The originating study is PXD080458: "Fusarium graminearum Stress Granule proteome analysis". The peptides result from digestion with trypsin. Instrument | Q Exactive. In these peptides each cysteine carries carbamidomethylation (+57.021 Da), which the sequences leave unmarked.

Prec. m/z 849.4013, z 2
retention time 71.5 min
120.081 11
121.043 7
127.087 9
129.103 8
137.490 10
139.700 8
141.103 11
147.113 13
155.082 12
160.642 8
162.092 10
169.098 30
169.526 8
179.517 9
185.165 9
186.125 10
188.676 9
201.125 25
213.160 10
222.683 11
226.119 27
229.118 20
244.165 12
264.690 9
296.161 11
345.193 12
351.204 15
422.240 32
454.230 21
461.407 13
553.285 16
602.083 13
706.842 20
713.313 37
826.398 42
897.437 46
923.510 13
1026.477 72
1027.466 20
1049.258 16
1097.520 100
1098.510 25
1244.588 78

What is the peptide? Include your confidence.
DLGPAFAEALCMAGFK (prob. 0.99)

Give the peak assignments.
147.113 [y1], 351.204 [y3], 422.240 [y4], 553.285 [y5], 713.313 [y6], 826.398 [y7], 897.437 [y8], 1026.477 [y9], 1097.520 [y10], 1244.588 [y11], 706.842 [y13 2+], 229.118 [b2], 454.230 [b5], 129.103 [y1-H2O], 201.125 [a2], 127.087 [GP-CO internal], 141.103 [PA-CO internal], 155.082 [GP internal], 169.098 [PA internal], 226.119 [GPA internal], 120.081 [F immonium]

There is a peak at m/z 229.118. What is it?
Peak m/z 229.118 -> b2: the first 2 residues (DL), charge 1+.